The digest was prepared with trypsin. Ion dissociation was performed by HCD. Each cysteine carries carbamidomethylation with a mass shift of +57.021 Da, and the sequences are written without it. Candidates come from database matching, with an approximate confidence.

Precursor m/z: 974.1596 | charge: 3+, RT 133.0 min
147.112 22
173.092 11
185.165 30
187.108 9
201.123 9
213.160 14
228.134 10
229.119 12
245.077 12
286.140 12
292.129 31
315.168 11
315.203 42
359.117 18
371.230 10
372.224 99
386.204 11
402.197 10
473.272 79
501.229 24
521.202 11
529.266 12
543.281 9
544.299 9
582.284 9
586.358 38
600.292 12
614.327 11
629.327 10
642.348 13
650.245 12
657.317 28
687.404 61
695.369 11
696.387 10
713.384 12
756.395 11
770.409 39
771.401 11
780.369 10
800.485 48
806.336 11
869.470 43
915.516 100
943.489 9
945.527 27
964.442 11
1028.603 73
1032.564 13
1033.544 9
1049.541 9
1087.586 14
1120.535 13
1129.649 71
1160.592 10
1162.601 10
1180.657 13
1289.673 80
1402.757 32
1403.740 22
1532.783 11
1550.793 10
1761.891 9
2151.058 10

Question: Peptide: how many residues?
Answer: Residues: 28.

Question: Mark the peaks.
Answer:
147.112 → y1
315.203 → y3
372.224 → y4
473.272 → y5
586.358 → y6
687.404 → y7
800.485 → y8
915.516 → y9
1028.603 → y10
1129.649 → y11
1289.673 → y12
1402.757 → y13
2151.058 → y19
213.160 → b2
529.266 → b6
642.348 → b7
713.384 → b8
770.409 → b9
869.470 → b10
1160.592 → b12
201.123 → y2-17
228.134 → y5-18^2
695.369 → b8-18
185.165 → a2
229.119 → internal-LD
245.077 → internal-DE
292.129 → internal-YQ
315.168 → internal-SGGL
359.117 → internal-NDE
521.202 → internal-YQND

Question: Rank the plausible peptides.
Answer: IVDSGGLAGVYQNDELCTLDLTLTGPAK
Probability: 99%
Runners-up: none found

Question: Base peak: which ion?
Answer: The signal at m/z 915.516 corresponds to y9, namely the last 9 residues (DLTLTGPAK), charge 1+.